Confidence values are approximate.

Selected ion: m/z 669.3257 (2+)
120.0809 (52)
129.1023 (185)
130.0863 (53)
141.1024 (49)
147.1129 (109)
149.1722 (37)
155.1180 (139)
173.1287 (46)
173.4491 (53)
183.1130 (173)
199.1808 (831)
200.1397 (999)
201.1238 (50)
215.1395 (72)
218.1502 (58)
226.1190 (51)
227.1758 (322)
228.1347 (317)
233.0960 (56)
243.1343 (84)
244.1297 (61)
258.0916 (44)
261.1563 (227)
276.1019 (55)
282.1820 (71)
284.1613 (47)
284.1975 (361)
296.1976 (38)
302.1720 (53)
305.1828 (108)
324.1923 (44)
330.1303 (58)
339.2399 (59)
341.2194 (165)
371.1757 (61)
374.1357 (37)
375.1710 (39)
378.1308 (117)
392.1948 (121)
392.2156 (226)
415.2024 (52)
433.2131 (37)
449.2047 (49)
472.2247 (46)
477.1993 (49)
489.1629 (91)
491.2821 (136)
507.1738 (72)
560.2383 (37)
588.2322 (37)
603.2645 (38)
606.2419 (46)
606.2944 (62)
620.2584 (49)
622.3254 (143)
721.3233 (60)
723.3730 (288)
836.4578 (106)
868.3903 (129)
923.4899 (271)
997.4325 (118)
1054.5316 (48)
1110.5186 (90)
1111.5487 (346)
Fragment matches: 147.1129 (y1), 261.1563 (y2), 392.1948 (y3), 606.2944 (y5), 721.3233 (y6), 868.3903 (y7), 997.4325 (y8), 1110.5186 (y9), 228.1347 (b2), 341.2194 (b3), 129.1023 (y1-H2O), 130.0863 (y1-NH3), 244.1297 (y2-NH3), 375.1710 (y3-NH3), 324.1923 (b3-NH3), 200.1397 (a2), 330.1303 (internal-DDV), 378.1308 (internal-FDD), 477.1993 (internal-FDDV), 507.1738 (internal-EFDD), 120.0809 (F immonium)
Sequence: NLLEFDDVMNK
Posterior probability: 0.99
Other candidates: none
Molecular formula: C58H92N14O20S; Error: +2.6 ppm; Explained intensity: 38%; Bond coverage: 8 of 10; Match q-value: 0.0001; Protein match: Protein translocase subunit SecA (secA, Q8RI93); Organism: Fusobacterium nucleatum; Measured neutral mass: 1336.637 Da
Probable second peptide in the scan: LLGMSITMVSSAK (2+, m/z 669.36): 218.1502 (y2), 227.1758 (b2), 284.1975 (b3), 305.1828 (y3), 392.2156 (y4), 491.2821 (y5), 622.3254 (y6), 723.3730 (y7), 836.4578 (y8), 923.4899 (y9), 1054.5316 (y10), 1111.5487 (y11)

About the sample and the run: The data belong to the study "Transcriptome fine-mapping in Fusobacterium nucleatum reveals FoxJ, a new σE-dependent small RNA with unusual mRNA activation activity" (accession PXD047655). Organism(s): Fusobacterium nucleatum subsp. nucleatum ATCC 23726. Sample details: strain: ATCC 23726; material: cells; genome: NZ_CP028109.1. Protease used: trypsin. Fragmentation was carried out by HCD, with Orbitrap Fusion as the instrument.